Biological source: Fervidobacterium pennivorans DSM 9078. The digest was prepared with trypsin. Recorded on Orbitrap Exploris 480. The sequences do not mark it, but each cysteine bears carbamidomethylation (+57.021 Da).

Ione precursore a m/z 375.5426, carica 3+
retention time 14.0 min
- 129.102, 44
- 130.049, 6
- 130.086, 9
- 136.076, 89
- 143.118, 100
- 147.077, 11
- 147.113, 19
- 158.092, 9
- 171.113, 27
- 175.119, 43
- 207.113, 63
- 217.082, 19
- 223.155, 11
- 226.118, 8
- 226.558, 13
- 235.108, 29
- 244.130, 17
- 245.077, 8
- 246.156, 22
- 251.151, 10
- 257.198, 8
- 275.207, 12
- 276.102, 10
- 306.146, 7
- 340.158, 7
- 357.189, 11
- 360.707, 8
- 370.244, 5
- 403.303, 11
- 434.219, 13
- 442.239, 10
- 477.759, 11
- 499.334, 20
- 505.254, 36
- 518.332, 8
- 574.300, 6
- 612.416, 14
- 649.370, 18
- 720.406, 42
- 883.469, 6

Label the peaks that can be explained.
[(147.113, "y1 +K"), (275.207, "y2 +K"), (403.303, "y3 +K"), (518.332, "y4 +D"), (649.370, "y5 +M"), (720.406, "y6 +A"), (360.707, "y6 2+"), (883.469, "y7 +Y"), (442.239, "y7 2+"), (477.759, "y8 2+ +A"), (171.113, "b2 +AV"), (129.102, "y1-H2O"), (130.086, "y1-NH3"), (257.198, "y2-H2O"), (143.118, "a2"), (207.113, "AY-CO internal"), (235.108, "AY internal"), (244.130, "DK internal"), (306.146, "AYA internal"), (136.076, "Imm-Y")]

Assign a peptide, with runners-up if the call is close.
AVAYAMDKKK - 0.99